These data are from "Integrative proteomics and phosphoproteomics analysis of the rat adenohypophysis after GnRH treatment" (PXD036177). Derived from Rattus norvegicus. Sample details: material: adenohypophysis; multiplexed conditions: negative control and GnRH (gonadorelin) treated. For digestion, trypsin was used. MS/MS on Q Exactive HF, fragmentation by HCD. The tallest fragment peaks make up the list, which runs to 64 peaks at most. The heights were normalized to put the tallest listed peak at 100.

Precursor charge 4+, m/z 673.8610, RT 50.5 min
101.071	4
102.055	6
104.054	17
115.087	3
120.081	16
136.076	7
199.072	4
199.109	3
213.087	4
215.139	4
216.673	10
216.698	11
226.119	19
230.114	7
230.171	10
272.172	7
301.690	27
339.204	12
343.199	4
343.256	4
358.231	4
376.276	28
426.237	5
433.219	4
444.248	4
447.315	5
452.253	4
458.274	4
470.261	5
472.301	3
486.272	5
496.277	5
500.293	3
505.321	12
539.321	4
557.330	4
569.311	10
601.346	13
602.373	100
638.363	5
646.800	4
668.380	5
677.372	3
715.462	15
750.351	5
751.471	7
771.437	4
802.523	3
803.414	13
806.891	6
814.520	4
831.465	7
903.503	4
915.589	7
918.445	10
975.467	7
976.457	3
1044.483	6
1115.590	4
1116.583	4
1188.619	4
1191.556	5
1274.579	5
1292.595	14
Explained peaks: y1 +K(+229.16) 376.276 | y2 +E 505.321 | y3 +P 602.373 | y3^2 301.690 | y4 +L 715.462 | y4^2 358.231 | y5 +V 814.520 | y6 +T 915.589 | b1 +(+229.16)-I 343.256 | b2 +E 472.301 | b3 +E 601.346 | b5 +AM 803.414 | b6 +D 918.445 | b7 +G 975.467 | b9 +SE 1191.556 | b10 +T 1292.595 | b8-H2O 1044.483 | b10-H2O 1274.579 | int TP 199.109 | int PQ 226.119 | int PQL 339.204 | int PQLF 486.272 | immonium Q 101.071 | immonium E 102.055 | immonium M 104.054 | immonium F 120.081 | cleaved tag 230.171
Possible sequences:
#1 (+229.16)-IEEAMDGSETPQLFTVLPEK(+229.16) 99%
Modifications: a TMT 6/10/11-plex tag on the N-terminus and a TMT 6/10/11-plex tag on K20 | Formula: C114[13C]8H196N24[15N]2O39S | Theoretical neutral mass: 2691.4083 Da | Bonds covered: 14 of 19 | Stretches of unproven order: A4-M5, S8-E9, P11-F14